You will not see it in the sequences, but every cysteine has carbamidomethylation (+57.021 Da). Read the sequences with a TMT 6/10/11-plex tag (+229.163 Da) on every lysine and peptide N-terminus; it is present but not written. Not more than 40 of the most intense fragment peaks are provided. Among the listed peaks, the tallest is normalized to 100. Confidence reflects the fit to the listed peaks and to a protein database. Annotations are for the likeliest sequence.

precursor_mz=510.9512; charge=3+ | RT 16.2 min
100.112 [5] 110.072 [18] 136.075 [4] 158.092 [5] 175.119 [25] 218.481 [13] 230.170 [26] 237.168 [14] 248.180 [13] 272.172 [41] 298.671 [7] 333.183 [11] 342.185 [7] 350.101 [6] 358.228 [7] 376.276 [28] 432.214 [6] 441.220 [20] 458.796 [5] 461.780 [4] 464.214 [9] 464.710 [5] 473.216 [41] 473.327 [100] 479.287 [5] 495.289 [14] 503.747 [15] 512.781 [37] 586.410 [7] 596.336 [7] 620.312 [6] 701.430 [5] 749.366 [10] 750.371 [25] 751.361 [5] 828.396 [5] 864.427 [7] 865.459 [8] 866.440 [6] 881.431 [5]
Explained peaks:
473.327	y2
473.216	b6++
376.276	y1
230.170	intact tag
110.072	Imm-H
237.168	y2++
495.289	b2
333.183	b4-H2O++
464.214	b6-H2O++
596.336	b3
298.671	b3++
586.410	y3
342.185	b4++
358.228	b1
350.101	internal SM(ox)D
701.430	y4
881.431	b6-CH4SO
464.710	b6-NH3++
Hits: {"QHTSM(ox)DLPK": "99%"}
Mods: oxidation on M5 | Chemical formula: C60[13C]8H113N15[15N]2O20S | Calculated mass: 1529.8278 Da | Explained intensity: 54% | From protein: RNA-binding protein 10 (Rbm10, P70501) | Taxon: Rattus norvegicus | Measured neutral mass: 1529.832 Da | Stretches of unproven order: none

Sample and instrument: Species: Rattus norvegicus. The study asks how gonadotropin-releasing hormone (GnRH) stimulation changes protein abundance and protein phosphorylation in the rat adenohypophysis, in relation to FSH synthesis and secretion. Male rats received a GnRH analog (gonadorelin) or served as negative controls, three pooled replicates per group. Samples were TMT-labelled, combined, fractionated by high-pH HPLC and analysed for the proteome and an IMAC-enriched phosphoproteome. Experimental condition: material: adenohypophysis; multiplexed conditions: negative control and GnRH (gonadorelin) treated. Digest: trypsin. Fragment spectra were generated by HCD and measured on Q Exactive HF.